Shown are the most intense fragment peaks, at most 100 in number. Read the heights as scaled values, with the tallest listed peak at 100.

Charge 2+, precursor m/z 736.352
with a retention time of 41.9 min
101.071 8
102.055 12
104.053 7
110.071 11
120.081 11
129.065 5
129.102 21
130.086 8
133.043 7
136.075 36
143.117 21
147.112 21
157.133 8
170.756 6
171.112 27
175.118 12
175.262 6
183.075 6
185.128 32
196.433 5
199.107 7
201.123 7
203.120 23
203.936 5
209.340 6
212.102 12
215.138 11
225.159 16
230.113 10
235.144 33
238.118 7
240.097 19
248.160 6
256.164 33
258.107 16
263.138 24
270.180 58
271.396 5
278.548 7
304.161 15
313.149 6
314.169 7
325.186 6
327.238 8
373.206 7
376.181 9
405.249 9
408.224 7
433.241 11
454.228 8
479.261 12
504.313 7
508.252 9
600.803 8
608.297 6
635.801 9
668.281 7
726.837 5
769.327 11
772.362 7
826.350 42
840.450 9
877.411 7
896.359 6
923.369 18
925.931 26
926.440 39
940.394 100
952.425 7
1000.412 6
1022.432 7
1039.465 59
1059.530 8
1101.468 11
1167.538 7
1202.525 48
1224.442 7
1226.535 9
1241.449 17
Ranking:
1. GLVYVNGTC(+57.02)MTTR - probable, 90%
Formula: C61H102N18O20S2
Cleavages seen: 9 of 12
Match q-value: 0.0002
Protein: Cytokine receptor-like factor 3 (LOC116299316, A0A6P8I5H9)
Measured neutral mass: 1470.689 Da
Stretches of unproven order: G1-L2, M10-T12
What each peak is: y1 175.118; y4 508.252; y5 668.281; y6 769.327; y7 826.350; y8 940.394; y9 1039.465; y10 1202.525; b2 171.112; b3 270.180; b4 433.241; y8-17 923.369; y9-17 1022.432; a2 143.117; a4 405.249; int(VY-28) 235.144; int(VY) 263.138; imm M 104.053; imm C(cam) 133.043; imm Y 136.075
Probably mixed in: EQLTNM(+15.99)MEANFK (2+, m/z 736.33): y1 147.112; b2 258.107; y3 408.224; y4 479.261; y5 608.297; y8 1000.412; y9 1101.468

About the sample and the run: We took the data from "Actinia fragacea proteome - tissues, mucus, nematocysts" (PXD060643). Species of origin: Actinia fragacea. Recorded for this sample: material: nematocysts; extract: SDT buffer protein extract, trypsin digest. Proteins were subjected to digestion with trypsin. Tandem mass spectra were obtained on Q Exactive HF.